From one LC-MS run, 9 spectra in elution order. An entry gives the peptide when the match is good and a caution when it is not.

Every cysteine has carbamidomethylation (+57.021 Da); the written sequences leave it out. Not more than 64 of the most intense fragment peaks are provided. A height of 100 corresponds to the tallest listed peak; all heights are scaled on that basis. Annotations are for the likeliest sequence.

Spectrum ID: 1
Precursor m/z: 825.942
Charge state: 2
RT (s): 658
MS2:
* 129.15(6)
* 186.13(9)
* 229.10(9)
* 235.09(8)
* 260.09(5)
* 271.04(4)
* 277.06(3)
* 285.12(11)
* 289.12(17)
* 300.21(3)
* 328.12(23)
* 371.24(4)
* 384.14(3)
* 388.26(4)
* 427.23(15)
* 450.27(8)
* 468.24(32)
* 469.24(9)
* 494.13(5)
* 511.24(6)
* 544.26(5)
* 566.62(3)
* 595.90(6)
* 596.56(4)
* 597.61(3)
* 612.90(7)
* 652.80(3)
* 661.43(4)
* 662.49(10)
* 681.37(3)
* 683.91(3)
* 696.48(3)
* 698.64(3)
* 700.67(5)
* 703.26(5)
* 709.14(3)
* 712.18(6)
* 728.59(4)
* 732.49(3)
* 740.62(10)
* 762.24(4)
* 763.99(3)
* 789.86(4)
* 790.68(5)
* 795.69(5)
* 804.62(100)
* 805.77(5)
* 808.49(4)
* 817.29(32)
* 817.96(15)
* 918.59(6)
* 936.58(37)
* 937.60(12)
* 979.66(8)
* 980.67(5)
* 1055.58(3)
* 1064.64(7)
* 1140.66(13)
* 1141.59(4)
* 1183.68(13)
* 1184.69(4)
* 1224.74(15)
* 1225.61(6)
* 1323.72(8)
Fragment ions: y1-18 at 129.15; b2 at 229.10; a3 at 300.21; b3 at 328.12; y3 at 371.24; b4 at 427.23; y4-18 at 450.27; y4 at 468.24; y4 13C at 469.24; y11^2+ at 612.90; y12^2+ at 662.49; p-18^2+ at 817.29; y9-18 at 918.59; y9 at 936.58; y9 13C at 937.60; b10 at 1055.58; y10 at 1064.64; b11 at 1183.68; b11 13C at 1184.69; y11 at 1224.74; y11 13C at 1225.61; y12 at 1323.72
Sequence: [Carbamyl]-GQVVCKPGSVKPHSK
Confidence in the match: 85%
Other contenders: other, probability 15%
Molecular formula: C70H119N23O21S | Monoisotopic mass: 1649.8672 Da | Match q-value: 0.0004

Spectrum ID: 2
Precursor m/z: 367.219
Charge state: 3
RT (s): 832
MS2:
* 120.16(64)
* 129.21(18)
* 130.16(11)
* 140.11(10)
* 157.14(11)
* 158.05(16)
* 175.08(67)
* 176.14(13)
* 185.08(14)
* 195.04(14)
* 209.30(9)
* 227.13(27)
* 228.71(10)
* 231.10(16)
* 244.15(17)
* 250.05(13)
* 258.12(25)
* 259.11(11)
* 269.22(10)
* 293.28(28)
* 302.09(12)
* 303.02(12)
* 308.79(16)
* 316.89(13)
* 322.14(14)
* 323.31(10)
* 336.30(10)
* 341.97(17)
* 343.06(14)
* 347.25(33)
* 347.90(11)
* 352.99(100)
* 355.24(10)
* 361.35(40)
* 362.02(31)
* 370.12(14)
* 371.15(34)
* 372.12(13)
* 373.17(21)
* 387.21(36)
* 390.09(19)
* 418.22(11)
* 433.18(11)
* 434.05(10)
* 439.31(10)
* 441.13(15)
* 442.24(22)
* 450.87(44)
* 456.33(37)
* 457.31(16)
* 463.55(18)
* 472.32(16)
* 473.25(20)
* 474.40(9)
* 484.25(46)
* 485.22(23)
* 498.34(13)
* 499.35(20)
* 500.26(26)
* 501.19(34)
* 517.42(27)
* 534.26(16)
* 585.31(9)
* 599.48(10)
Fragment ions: y1 at 175.08; y5^2+ at 308.79; b6^2+ at 341.97; p-18^3+ at 361.35; b3 at 371.15; y3 at 418.22; y8^2+ at 450.87; b8^2+ at 463.55; b4 at 484.25; y4 at 517.42
Sequence: [Carbamyl]-RGNIVVSRR
Confidence in the match: 85%
Other contenders: other, probability 15%
Molecular formula: C44H82N20O13 | Monoisotopic mass: 1098.6370 Da | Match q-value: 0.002 | Species: Methylorubrum extorquens

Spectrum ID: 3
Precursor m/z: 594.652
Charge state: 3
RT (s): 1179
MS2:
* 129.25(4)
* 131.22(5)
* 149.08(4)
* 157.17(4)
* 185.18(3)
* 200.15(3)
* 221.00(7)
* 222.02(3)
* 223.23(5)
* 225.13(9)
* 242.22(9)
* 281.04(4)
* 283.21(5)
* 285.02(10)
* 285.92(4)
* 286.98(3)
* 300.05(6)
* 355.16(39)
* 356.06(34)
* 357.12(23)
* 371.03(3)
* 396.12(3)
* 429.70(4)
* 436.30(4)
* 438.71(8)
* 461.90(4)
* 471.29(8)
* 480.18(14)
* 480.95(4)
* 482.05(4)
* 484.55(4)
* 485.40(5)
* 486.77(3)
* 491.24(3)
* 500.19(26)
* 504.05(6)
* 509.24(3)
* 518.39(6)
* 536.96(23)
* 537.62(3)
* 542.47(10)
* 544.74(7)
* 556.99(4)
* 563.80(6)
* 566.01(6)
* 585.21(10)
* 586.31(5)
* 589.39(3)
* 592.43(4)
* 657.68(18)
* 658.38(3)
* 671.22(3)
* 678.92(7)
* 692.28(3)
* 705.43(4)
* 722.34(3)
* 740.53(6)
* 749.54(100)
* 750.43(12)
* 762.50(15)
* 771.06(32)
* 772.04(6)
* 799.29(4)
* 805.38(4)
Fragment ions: -
Sequence: no confident match

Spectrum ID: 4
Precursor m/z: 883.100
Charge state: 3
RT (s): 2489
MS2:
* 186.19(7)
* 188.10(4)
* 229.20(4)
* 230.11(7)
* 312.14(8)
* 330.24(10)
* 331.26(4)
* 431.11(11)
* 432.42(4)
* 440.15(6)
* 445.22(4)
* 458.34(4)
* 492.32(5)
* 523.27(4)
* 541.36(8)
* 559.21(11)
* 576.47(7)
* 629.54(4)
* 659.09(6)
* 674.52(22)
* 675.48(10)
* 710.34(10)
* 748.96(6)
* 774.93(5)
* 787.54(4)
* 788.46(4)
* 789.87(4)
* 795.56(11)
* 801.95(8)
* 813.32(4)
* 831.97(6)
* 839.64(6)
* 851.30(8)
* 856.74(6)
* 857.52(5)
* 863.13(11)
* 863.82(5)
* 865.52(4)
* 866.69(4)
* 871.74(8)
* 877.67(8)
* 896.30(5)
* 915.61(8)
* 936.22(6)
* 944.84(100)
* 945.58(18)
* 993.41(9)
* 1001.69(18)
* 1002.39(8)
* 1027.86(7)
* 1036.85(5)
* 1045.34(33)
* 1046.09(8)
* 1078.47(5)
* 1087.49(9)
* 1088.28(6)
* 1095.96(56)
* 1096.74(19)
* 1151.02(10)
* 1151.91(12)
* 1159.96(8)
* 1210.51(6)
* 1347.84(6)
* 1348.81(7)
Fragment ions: b2 at 229.20; b3-18 at 312.14; b3 at 330.24; y4 at 431.11; b4-18 at 440.15; b5 at 559.21; y10^2+ at 576.47; y12^2+ at 674.52; y13^2+ at 710.34; b14^2+ at 748.96; y7 at 787.54; y16^2+ at 896.30; y8 at 915.61; y17^2+ at 944.84; y18^2+ at 1001.69; y19^2+ at 1045.34; y20^2+ at 1095.96; y21-18^2+ or y21-17^2+ at 1151.02; y10 at 1151.91; y21^2+ at 1159.96; y12 at 1347.84
Sequence: [Carbamyl]-ANTQTSNPENEAPVHVQKLDAQGR
Confidence in the match: 85%
Other contenders: other, probability 15%
Molecular formula: C108H175N37O41 | Monoisotopic mass: 2646.2746 Da | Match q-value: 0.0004 | Species: Methylorubrum extorquens

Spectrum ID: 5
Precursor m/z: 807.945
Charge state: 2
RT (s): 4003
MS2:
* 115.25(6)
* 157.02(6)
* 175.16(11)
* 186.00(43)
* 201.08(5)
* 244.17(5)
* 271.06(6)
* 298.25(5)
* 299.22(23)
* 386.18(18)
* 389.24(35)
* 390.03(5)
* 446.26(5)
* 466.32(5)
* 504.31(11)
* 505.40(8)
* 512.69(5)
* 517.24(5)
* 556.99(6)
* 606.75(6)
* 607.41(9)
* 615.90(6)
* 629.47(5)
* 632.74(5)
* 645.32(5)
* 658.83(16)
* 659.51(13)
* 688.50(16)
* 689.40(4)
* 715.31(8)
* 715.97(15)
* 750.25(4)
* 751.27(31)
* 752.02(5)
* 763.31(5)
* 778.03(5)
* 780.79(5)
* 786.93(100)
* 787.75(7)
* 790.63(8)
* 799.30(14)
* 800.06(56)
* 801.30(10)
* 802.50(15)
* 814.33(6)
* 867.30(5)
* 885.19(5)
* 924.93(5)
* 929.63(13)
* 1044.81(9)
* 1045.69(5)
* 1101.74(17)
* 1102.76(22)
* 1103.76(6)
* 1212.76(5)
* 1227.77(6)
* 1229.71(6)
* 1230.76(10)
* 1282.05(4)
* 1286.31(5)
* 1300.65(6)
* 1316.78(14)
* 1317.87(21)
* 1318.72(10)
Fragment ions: b1 at 115.25; y1-18 at 157.02; y1 at 175.16; b2 at 186.00; b3 at 299.22; b4 at 386.18; y3 at 389.24; y4 at 504.31; y12^2+ at 658.83; y6 at 688.50; y6 13C at 689.40; y13^2+ at 715.31; y14^2+ at 751.27; p-18^2+ at 799.30; b8 at 814.33; y8 at 929.63; y9 at 1044.81; y9 13C at 1045.69; y10 at 1101.74; y11-17 at 1212.76; y11 at 1229.71; y12 at 1316.78
Sequence: [Carbamyl]-AALSQGDKLAIDTIR
Confidence in the match: 85%
Other contenders: other, probability 15%
Molecular formula: C68H119N21O24 | Monoisotopic mass: 1613.8737 Da | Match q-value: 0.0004 | Species: Methylorubrum extorquens

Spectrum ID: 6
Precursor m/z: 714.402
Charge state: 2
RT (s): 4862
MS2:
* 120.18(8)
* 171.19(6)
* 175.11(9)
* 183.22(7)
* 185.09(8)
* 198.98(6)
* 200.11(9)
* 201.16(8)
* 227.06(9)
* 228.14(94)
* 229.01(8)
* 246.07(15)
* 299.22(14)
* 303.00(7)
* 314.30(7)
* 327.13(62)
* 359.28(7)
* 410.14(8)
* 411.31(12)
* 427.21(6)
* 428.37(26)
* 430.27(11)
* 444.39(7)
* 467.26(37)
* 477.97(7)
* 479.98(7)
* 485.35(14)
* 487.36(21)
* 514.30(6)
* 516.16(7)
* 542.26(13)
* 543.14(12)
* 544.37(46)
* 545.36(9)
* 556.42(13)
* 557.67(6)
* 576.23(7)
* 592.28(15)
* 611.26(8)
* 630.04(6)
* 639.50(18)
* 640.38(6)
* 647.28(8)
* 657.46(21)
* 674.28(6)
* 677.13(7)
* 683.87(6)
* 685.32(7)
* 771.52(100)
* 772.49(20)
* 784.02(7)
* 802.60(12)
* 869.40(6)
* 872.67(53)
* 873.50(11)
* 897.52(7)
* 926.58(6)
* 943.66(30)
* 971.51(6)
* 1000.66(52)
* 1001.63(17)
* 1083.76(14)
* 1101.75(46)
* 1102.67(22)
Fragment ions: y1 at 175.11; a2 at 200.11; b2 at 228.14; a3 at 299.22; b3 at 327.13; y3 at 359.28; b4-17 at 411.31; b4 at 428.37; y4 at 430.27; b5-18 at 467.26; b5 at 485.35; y5 at 487.36; y6 at 544.37; y6 13C at 545.36; b6 at 556.42; y7-18 or b7-18 at 639.50; b7 or y7 at 657.46; y9 at 771.52; y9 13C at 772.49; y10 at 872.67; y10 13C at 873.50; y11-17 at 926.58; y11 at 943.66; y12 at 1000.66; y12 13C at 1001.63; y13-18 at 1083.76; y13 at 1101.75; y13 13C at 1102.67
Sequence: [Carbamyl]-ALVTGATGGLGGAIAR
Confidence in the match: 90%
Molecular formula: C60H106N20O20 | Monoisotopic mass: 1426.7892 Da | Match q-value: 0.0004 | Species: Methylorubrum extorquens

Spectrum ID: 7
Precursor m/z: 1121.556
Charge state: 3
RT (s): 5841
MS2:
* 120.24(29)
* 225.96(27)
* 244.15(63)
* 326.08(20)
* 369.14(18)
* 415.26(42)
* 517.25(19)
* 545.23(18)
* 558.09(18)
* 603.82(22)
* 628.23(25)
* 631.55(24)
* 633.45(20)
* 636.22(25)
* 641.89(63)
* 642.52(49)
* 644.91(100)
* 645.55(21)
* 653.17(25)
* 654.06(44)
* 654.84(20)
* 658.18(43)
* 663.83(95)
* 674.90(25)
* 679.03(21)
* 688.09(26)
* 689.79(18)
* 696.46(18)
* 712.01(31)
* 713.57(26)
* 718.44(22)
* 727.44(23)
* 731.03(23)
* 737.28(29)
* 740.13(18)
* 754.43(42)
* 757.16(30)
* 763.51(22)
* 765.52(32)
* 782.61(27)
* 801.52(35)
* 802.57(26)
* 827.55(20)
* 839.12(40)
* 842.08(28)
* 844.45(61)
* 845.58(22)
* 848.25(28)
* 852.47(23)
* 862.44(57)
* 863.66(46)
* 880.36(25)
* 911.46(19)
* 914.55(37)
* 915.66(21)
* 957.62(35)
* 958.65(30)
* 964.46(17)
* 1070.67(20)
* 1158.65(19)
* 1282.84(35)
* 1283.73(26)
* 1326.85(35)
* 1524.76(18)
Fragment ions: y2 at 244.15; y3 at 415.26; a4 at 517.25; b4 at 545.23; b5-18 at 628.23; b11^2+ at 654.06; y5 at 658.18; y11^2+ at 663.83; b12^2+ at 727.44; b15-18^2+ at 839.12; y6 at 844.45; y6 13C at 845.58; b15^2+ at 848.25; b7-18 at 862.44; b7 at 880.36; y16-17^2+ or y16-18^2+ at 911.46; y7 at 957.62; y8 at 1070.67; b13 at 1524.76
Sequence: MYIHTSFPNNTFALGLDDPGTILWQDK[Carbamyl]PK
Confidence in the match: 90%
Molecular formula: C154H228N38O45S | Monoisotopic mass: 3361.6441 Da | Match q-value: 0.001 | Species: Methylorubrum extorquens

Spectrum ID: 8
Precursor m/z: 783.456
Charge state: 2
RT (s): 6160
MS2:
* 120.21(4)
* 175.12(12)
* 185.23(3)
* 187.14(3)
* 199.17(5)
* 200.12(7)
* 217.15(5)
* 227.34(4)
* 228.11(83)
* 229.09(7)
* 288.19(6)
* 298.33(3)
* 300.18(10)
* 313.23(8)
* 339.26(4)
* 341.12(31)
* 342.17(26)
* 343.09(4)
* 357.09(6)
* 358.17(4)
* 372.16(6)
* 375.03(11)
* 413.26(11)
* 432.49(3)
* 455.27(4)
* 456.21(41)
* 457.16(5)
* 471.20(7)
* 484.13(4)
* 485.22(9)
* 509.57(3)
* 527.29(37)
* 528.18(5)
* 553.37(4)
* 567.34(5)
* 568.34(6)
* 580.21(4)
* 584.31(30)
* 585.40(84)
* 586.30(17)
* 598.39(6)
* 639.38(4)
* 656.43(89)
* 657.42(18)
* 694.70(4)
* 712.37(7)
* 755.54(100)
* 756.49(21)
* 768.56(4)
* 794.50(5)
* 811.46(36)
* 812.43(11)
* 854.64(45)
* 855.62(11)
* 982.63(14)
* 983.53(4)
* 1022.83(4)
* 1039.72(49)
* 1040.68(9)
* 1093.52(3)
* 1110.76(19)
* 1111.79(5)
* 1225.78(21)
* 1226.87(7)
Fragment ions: y1 at 175.12; a2 at 200.12; b2 at 228.11; y2 at 288.19; a3 at 313.23; b3 at 341.12; b4 at 456.21; b4 13C at 457.16; b5 at 527.29; b5 13C at 528.18; y5-17 at 568.34; b6 at 584.31; y5 at 585.40; y5 13C at 586.30; y6-17 at 639.38; y6 at 656.43; y6 13C at 657.42; b7 at 712.37; y7 at 755.54; y7 13C at 756.49; b8-17 at 794.50; b8 at 811.46; b8 13C at 812.43; y8 at 854.64; y8 13C at 855.62; y9 at 982.63; y9 13C at 983.53; y10 at 1039.72; y10 13C at 1040.68; y11 at 1110.76; y11 13C at 1111.79; y12 at 1225.78; y12 13C at 1226.87
Sequence: [Carbamyl]-AIIDAGQVVAPLSIR
Confidence in the match: 90%
Molecular formula: C69H120N20O21 | Monoisotopic mass: 1564.8937 Da | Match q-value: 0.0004 | Species: Methylorubrum extorquens

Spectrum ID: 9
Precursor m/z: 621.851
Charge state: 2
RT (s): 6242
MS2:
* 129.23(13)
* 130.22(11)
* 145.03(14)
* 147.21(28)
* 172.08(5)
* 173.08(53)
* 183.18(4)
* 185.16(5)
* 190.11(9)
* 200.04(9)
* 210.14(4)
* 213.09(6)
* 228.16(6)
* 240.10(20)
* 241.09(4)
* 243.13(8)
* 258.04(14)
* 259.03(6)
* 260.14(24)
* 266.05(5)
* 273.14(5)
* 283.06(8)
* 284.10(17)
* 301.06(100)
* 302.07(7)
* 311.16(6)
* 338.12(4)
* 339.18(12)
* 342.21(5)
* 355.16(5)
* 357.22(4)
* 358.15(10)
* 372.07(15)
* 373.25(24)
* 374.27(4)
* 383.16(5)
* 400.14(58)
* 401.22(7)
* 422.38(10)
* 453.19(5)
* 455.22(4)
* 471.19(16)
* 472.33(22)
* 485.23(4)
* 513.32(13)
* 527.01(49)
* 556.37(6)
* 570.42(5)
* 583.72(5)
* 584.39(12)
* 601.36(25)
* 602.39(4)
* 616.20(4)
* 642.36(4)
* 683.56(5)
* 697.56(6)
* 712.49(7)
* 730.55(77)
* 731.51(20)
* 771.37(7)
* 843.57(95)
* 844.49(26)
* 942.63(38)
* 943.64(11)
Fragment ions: a1 at 145.03; y1 at 147.21; b1 at 173.08; y2-17 at 243.13; y2 at 260.14; a2 at 273.14; b2-18 at 283.06; b2-17 at 284.10; b2 at 301.06; a3 at 372.07; y3 at 373.25; y3 13C at 374.27; b3-17 at 383.16; b3 at 400.14; b3 13C at 401.22; y7^2+ at 422.38; y4 at 472.33; a4 at 485.23; b4 at 513.32; y9-18^2+ at 527.01; y5-17 at 584.39; y5 at 601.36; y5 13C at 602.39; b5 at 642.36; y6-18 at 712.49; y6 at 730.55; y6 13C at 731.51; b6 at 771.37; y7 at 843.57; y7 13C at 844.49; y8 at 942.63; y8 13C at 943.64
Sequence: [Carbamyl]-EQVIEEVLLK
Confidence in the match: 90%
Molecular formula: C55H95N13O19 | Monoisotopic mass: 1241.6867 Da | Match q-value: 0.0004

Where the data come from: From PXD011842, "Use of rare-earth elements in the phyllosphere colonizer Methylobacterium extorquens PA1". Sample source (organism): Methylorubrum extorquens PA1. Sample details: strain: PA1; material: bacterial cells. The peptides come from proteins digested with trypsin. Instrument = Orbitrap Fusion; fragmentation = HCD. Low-resolution MS/MS; allow 0.5 m/z on fragment masses.